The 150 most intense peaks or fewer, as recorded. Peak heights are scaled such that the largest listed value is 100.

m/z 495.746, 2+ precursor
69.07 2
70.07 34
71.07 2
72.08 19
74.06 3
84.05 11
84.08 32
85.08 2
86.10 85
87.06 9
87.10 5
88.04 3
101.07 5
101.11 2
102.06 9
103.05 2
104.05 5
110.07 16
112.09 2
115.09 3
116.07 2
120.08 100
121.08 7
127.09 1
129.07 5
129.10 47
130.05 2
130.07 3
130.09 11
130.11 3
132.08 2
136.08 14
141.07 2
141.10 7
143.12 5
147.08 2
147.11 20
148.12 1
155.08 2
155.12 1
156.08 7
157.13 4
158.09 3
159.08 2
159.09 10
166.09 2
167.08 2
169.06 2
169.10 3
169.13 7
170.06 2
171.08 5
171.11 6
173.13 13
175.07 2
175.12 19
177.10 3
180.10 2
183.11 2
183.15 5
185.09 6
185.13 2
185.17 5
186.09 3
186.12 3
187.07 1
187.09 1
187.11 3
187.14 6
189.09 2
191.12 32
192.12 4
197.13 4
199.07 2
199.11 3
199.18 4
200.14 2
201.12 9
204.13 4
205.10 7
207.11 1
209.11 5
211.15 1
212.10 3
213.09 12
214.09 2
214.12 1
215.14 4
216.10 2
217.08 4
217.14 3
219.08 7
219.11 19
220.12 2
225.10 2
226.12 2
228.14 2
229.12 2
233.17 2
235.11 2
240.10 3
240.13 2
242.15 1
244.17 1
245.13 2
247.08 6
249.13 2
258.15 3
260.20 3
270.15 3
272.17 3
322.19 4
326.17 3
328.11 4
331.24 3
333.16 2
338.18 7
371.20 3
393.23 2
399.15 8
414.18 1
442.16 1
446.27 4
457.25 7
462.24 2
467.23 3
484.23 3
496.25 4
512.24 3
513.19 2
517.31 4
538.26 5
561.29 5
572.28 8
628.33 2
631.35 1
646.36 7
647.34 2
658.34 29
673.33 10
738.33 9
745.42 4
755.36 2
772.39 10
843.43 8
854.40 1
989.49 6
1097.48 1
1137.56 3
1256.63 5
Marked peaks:
ion	m/z
y1+ +K	147.11
y2+ +L	260.20
y3+ +A	331.24
y4+ +D	446.27
y5+ +D	561.29
y6+ +P	658.34
y7+ +N	772.39
y8+ +A	843.43
b2+ +FA	219.11
b3+ +N	333.16
y1-H2O+	129.10
y1-NH3+	130.09
y7-NH3+	755.36
a2+	191.12
internal-AL-CO	157.13
internal-AN-CO	158.09
internal-DA-CO	159.08
internal-PD-CO	185.09
internal-AL	185.13
internal-AN	186.09
internal-DA	187.07
internal-NP	212.10
internal-PD	213.09
internal-PDD	328.11
internal-PDDA	399.15
internal-NPDD	442.16
internal-PDDAL	512.24
Imm-P	70.07
Imm-K-NH3	84.08
Imm-L/I	86.10
Imm-N	87.06
Imm-D	88.04
Imm-K	101.11
Imm-F	120.08
Imm-P 13C	71.07
Imm-K-NH3 13C	85.08
Imm-L/I 13C	87.10
Imm-F 13C	121.08
y1+ 13C	148.12
a2+ 13C	192.12
internal-PD 13C	214.09
b2+ 13C	220.12
Possible identities:
1) FANPDDALK, 99%
Theoretical neutral mass: 989.4818 Da; Share of listed intensity explained: 54%; Backbone bonds with an ion: 8 of 8; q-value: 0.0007; Protein's organism: Sordaria macrospora; Stretches of unproven order: none

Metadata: The sample originates from Sordaria macrospora. Protein digestion was performed with trypsin. Data acquired on Q Exactive HF. Fragments with a clear isotope pattern were recalculated as singly charged ions.